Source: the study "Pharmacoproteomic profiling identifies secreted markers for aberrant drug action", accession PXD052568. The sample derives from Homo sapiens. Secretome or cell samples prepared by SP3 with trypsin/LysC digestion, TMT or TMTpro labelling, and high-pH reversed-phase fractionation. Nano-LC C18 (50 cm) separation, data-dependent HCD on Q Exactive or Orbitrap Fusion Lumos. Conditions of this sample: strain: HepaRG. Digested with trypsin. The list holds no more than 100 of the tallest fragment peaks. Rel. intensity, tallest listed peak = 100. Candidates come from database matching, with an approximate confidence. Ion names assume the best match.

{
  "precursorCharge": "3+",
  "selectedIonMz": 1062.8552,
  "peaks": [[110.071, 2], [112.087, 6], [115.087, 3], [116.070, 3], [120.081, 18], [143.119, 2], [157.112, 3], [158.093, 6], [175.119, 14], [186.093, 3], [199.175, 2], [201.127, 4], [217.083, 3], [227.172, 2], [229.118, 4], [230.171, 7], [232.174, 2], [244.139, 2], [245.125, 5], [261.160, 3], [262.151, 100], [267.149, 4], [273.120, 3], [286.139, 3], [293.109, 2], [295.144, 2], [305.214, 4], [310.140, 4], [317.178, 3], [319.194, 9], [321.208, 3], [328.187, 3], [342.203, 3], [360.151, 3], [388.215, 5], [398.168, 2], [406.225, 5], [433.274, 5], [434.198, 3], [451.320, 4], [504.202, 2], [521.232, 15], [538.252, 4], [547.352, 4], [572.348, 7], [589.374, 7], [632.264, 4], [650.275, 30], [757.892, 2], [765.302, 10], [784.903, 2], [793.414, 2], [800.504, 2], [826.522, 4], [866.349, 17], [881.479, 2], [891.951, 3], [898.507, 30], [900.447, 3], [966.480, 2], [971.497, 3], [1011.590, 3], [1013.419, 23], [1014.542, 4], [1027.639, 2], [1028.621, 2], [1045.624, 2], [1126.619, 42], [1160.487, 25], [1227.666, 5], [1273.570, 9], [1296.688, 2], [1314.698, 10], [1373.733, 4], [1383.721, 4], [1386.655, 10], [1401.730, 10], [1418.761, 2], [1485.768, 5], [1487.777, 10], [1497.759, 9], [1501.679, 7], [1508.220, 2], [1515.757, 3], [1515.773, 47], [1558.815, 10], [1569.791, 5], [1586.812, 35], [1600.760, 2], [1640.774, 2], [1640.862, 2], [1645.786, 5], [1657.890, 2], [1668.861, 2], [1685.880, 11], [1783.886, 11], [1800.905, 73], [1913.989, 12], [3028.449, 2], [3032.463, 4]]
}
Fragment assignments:
262.151,y2
1800.905,b14
1515.773,b11
1126.619,b7
1586.812,b12
650.275,y6
898.507,b5
1160.487,y10
1013.419,y9
120.081,F immonium
866.349,y8
521.232,y5
175.119,y1
1913.989,b15
1783.886,b14-NH3
1685.880,b13
1314.698,b9
765.302,y7
1401.730,b10
1386.655,y12
1487.777,a11
1558.815,a12
1273.570,y11
1497.759,b11-H2O
589.374,b2
572.348,b2-NH3
1501.679,y13
112.087,R-NH3 immonium
158.093,y1-NH3
433.274,b1
245.125,y2-NH3
1569.791,b12-NH3
1227.666,b8
1373.733,a10
267.149,internal FF-CO
310.140,internal PPD
632.264,y6-H2O
1383.721,b10-H2O
538.252,internal PPDLD
229.118,internal DL
305.214,intact tag
217.083,internal DT
1011.590,b6
328.187,internal VDL
891.951,b14-H2O 2+
434.198,y4
286.139,internal AVD
261.160,internal LF
360.151,y3-NH3
342.203,internal DLL
273.120,internal SNA
784.903,b12-H2O 2+
504.202,y5-NH3
244.139,y2-H2O
881.479,b5-NH3
1600.760,y14
1668.861,b13-NH3
1296.688,b9-H2O
295.144,internal FF
1657.890,a13
Leading candidate: [TMTpro]-QRPPDLDTSSNAVDLLFFTDESGDSR, confident
PTMs: a TMTpro tag on the N-terminus; Formula: C130[13C]7H213N35[15N]2O50; Share of listed intensity explained: 85%; Cleavages seen: 22 of 25; Protein match: Complement C1r subcomponent (C1R, P00736); Taxon: Homo sapiens; Neutral mass: 3185.544 Da; Residues the ladder does not order: P3-D5, G23-D24